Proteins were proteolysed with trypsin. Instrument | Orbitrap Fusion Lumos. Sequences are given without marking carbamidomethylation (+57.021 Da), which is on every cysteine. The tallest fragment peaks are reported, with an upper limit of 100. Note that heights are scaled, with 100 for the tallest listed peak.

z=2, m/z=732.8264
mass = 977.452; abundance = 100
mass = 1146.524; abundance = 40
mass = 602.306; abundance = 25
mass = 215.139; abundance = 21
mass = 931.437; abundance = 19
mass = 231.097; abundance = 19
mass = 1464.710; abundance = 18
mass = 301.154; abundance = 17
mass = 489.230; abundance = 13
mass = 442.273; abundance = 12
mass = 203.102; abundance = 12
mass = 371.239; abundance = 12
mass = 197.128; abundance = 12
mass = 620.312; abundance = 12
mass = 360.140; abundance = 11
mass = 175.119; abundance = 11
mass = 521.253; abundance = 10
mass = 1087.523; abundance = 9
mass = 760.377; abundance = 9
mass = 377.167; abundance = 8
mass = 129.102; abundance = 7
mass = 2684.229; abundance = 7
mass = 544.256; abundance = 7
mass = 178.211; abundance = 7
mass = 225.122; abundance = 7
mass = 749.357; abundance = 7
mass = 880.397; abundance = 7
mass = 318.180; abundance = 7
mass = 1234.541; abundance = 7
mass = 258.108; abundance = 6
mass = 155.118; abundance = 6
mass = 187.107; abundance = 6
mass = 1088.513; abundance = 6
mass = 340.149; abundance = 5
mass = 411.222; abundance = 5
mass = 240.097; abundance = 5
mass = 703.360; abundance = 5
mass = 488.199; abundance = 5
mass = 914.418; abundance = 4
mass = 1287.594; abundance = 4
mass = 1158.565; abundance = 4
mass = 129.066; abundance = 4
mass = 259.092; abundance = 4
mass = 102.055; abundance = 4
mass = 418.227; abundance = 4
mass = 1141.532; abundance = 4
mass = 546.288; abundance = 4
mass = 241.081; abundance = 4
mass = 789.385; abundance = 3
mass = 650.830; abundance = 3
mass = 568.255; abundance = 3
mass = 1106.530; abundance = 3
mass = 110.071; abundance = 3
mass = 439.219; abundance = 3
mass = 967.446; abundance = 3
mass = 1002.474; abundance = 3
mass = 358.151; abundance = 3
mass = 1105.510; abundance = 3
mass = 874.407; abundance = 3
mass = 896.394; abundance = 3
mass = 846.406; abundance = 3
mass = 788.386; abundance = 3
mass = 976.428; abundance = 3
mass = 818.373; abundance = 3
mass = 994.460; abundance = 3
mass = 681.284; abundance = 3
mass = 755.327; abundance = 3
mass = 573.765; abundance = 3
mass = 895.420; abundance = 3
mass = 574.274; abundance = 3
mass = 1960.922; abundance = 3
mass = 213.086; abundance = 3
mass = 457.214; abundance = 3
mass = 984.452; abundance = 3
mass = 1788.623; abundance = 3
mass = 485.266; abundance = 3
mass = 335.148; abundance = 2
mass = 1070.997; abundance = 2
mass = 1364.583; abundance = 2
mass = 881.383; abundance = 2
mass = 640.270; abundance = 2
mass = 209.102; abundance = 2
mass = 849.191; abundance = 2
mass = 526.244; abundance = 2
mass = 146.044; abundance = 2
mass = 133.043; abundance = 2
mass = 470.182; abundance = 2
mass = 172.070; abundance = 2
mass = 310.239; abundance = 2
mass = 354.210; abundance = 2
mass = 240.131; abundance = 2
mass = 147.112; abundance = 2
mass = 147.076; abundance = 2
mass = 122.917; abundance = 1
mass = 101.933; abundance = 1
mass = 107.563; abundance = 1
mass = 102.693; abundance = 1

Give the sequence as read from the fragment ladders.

For precursor m/z 732.8264 and charge 2+: neutral mass 1463.638 Da.

y series, read from the C-terminus, starting from water plus a proton (19.018):
y1 175.119: +156.101 = R
y2 335.148: +160.029 = C(+57.02)
y4 521.253: +186.105 = a gap consistent with S + V
y5 620.312: +99.059 = V
y6 749.357: +129.045 = E
y7 880.397: +131.040 = M
y8 977.452: +97.055 = P
y9 1105.510: +128.058 = Q
y10 1234.541: +129.031 = E
The whole peptide (MH+) lies 230.10 above the last y ion, matching a gap consistent with E + T, or M + V

b ladder, starting at 1.007 for a proton, read from the N-terminus:
b2 231.097: +230.090 = a gap consistent with E + T, or M + V
b3 360.140: +129.043 = E
b4 488.199: +128.059 = Q

That gives <230.090>EQPMEV<186.105>CR; these steps do not settle the rest.

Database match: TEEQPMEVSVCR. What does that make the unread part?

TE weighs 230.090, for the gap of 230.090.
SV weighs 186.100, for the gap of 186.105.
The whole peptide comes to 1463.638 Da, against 1463.638 measured.

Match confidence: near certain
What each peak is: imm. E 102.055; imm. C(cam) 133.043; y1 175.119; a2 203.102; b2-H2O 213.086; b2 231.097; y2 335.148; b3 360.140; b4-H2O 470.182; b4 488.199; y8++ 489.230; y4 521.253; y9-H2O++ 544.256; y5-H2O 602.306; y5 620.312; y6 749.357; y7 880.397; y8 977.452; y9 1105.510; y10 1234.541